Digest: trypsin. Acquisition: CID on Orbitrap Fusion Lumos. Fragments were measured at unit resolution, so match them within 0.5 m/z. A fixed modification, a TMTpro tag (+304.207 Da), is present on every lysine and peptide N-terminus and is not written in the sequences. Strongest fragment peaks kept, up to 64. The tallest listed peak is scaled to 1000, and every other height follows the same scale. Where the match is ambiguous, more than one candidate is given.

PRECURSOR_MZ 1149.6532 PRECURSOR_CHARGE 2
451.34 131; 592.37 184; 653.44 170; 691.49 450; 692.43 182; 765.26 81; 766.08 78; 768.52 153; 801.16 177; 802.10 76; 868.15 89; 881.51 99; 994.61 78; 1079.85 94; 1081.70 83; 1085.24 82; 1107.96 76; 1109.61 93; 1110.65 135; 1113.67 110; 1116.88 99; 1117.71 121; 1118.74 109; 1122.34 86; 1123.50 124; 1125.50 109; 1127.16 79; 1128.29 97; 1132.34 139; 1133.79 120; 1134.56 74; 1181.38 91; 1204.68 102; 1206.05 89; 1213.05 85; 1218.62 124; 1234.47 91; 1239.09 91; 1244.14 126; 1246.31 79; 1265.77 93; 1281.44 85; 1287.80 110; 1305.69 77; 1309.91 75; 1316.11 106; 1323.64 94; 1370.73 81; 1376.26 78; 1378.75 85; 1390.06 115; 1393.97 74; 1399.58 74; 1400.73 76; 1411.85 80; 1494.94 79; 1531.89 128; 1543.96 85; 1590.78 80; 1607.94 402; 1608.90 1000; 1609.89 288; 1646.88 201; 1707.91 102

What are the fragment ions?
y1+ +K = 451.34, y3+ +MA = 653.44, y4+ +D = 768.52, y5+ +I = 881.51, y6+ +L = 994.61, y7+ +S = 1081.70, y12+ = 1607.94, b2+ +TW = 592.37, b3+ +V = 691.49, y9-NH3+ = 1305.69, b9-NH3+ = 1287.80, b10-NH3+ = 1400.73, b3+ isotope = 692.43

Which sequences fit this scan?
  TWVPTSLQSLIDMAK [99%]

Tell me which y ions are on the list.
y1, y3, y4, y5, y6, y7 and y12.